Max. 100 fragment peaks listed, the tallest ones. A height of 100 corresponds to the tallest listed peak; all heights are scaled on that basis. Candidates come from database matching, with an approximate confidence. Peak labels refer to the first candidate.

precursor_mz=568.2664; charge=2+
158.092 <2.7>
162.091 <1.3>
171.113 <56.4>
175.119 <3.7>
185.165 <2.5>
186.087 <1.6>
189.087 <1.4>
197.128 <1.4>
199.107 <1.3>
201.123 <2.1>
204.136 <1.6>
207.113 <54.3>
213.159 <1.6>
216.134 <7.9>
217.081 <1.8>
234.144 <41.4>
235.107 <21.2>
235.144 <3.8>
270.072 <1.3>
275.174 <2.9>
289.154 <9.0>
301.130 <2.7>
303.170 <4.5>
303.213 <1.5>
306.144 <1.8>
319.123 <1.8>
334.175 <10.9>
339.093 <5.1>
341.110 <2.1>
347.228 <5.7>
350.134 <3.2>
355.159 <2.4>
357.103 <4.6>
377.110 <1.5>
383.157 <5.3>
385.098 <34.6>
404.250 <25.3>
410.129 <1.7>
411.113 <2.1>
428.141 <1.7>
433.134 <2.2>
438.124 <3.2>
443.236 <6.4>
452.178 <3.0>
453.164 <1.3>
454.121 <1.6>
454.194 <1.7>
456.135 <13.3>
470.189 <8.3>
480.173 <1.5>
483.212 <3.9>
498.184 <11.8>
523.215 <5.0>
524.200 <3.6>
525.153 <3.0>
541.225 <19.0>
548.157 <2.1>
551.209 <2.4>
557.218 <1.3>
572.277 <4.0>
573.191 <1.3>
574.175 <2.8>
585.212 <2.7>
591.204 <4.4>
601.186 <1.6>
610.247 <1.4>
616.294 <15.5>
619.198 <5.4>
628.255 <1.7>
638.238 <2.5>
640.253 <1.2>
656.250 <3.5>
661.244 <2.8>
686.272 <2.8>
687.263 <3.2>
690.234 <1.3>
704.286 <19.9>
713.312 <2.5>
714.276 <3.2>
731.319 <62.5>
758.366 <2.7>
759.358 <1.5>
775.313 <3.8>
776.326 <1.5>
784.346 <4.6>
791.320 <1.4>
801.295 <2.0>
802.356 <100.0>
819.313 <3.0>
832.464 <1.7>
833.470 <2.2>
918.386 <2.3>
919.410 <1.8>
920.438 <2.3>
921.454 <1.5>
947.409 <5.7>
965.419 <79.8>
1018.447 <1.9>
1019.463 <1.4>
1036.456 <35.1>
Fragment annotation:
y2+ +SK 234.144
y3+ +I 347.228
y4+ +G 404.250
y6+ +N(-nh3)D 616.294
y7+ +D 731.319
y8+ +A 802.356
y9+ +Y 965.419
y9++ 483.212
y10+ +A 1036.456
b2+ +VA 171.113
b3+ +Y 334.175
y2-H2O+ 216.134
y7-H2O+ 713.312
y8-H2O+ 784.346
y9-H2O+ 947.409
y10-H2O+ 1018.447
b7-H2O+ 714.276
internal-IS 201.123
internal-AY-CO 207.113
internal-AY 235.107
internal-N(-nh3)DG 270.072
internal-AYA 306.144
internal-YAD 350.134
internal-N(-nh3)DGI 383.157
internal-DN(-nh3)DG 385.098
Hits:
1) VAYADN(-nh3)DGISK: 75%
2) another sequence or form: 25%

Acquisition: The study covers Alteromonas macleodii and Ruegeria pomeroyi DSS-3. Sample conditions: strain: DSS-3; material: cells; medium: acetate. The proteins were cleaved with trypsin. Instrument used: Orbitrap Fusion.